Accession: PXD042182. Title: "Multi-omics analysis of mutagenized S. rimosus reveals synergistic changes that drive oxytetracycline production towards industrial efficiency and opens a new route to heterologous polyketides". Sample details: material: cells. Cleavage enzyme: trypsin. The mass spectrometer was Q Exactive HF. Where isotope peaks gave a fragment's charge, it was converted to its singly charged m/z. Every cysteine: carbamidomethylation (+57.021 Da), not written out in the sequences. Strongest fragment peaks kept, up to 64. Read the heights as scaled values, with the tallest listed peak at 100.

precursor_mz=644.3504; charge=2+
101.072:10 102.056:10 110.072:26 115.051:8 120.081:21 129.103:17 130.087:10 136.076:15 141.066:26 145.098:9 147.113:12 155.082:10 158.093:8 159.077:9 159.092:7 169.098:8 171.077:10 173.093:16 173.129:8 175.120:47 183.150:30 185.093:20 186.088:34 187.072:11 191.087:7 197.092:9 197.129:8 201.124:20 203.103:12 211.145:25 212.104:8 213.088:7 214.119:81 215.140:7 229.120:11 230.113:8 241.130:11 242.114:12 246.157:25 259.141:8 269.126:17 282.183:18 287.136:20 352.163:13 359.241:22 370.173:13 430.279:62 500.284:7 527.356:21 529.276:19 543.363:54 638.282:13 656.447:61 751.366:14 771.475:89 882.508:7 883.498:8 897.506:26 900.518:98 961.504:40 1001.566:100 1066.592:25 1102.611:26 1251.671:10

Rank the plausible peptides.
GGATTEDLLALAR
Probability: 0.99

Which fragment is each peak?
m/z 102.056: Imm-E
m/z 115.051: b2
m/z 145.098: int. AT-CO
m/z 155.082: int. AT-H2O
m/z 158.093: a3
m/z 173.093: int. AT
m/z 175.120: y1
m/z 185.093: int. TT-H2O
m/z 186.088: b3
m/z 201.124: int. DL-CO
m/z 203.103: int. TT
m/z 212.104: int. GAT-H2O
m/z 229.120: int. DL
m/z 230.113: int. GAT
m/z 246.157: y2
m/z 259.141: a4
m/z 269.126: b4-H2O
m/z 287.136: b4
m/z 359.241: y3
m/z 370.173: b5-H2O
m/z 430.279: y4
m/z 543.363: y5
m/z 656.447: y6
m/z 771.475: y7
m/z 882.508: y8-H2O
m/z 883.498: y8-NH3
m/z 900.518: y8
m/z 1001.566: y9
m/z 1102.611: y10

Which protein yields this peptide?
UDP-N-acetylenolpyruvoylglucosamine reductase (murB1, A0ABY3Z3H1), residues 314 to 326.

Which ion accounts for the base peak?
m/z 1001.566 is y9: the last 9 residues (TEDLLALAR), charge 1+.